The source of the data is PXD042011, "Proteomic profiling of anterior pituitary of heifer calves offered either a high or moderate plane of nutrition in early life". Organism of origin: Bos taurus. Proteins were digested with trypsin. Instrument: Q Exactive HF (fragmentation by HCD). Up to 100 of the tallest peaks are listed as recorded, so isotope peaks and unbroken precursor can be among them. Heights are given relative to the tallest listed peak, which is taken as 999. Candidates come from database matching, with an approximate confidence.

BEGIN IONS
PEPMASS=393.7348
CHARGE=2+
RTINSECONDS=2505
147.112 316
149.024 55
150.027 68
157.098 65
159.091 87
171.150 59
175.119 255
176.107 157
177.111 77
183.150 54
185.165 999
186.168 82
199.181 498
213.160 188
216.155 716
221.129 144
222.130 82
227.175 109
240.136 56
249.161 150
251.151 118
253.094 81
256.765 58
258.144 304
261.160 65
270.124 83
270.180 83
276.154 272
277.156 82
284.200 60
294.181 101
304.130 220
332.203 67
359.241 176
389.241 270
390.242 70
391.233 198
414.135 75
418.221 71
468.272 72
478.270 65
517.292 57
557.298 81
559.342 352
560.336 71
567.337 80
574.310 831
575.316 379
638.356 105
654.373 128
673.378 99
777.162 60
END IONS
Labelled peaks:
175.119,y1+ +R
418.221,y3+ +GW
517.292,y4+ +V
574.310,y5+ +G
673.378,y6+ +V
213.160,b2+ +LV
270.180,b3+ +G
185.165,a2+
159.091,W immonium
186.168,a2+ 13C
575.316,y5+ 13C
Proposed sequence: LVGVGWR - 0.99
Mods: none
Error: +0.3 ppm
Share of listed intensity explained: 35%
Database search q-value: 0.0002
Organism: Bos taurus
Measured neutral mass: 785.455 Da
Order not shown by the fragments: G5-W6